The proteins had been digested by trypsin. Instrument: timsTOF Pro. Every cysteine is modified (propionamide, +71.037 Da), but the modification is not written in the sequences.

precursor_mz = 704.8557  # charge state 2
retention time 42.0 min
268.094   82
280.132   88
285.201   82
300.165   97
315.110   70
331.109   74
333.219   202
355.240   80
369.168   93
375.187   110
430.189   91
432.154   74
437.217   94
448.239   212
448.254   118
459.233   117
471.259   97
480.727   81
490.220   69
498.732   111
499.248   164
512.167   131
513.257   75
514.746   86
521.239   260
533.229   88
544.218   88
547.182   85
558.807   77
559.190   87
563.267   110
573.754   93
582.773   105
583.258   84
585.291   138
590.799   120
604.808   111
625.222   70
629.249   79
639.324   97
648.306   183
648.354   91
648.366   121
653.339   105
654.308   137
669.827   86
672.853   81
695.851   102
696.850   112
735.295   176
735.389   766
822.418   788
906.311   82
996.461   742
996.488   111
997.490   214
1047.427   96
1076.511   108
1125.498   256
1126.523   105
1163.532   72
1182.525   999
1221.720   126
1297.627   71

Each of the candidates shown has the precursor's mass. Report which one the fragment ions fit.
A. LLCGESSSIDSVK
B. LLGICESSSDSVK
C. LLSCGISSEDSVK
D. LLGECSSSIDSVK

Answer: D
Series b and y, matched ions: 9 for A, 8 for B, 6 for C and 13 for D.

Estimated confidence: firm, 99%
Fragment ions: [(333.219, "y3+"), (375.187, "internal-SSSI"), (448.239, "y4+"), (490.220, "y9-NH3++"), (498.732, "y9++"), (563.267, "y10++"), (582.773, "y11-H2O++"), (583.258, "y11-NH3++"), (648.306, "y12++"), (648.354, "y6+"), (695.851, "parent-H2O++"), (735.389, "y7+"), (822.418, "y8+"), (996.461, "y9+"), (1076.511, "b10+"), (1125.498, "y10+"), (1163.532, "b11+"), (1182.525, "y11+")]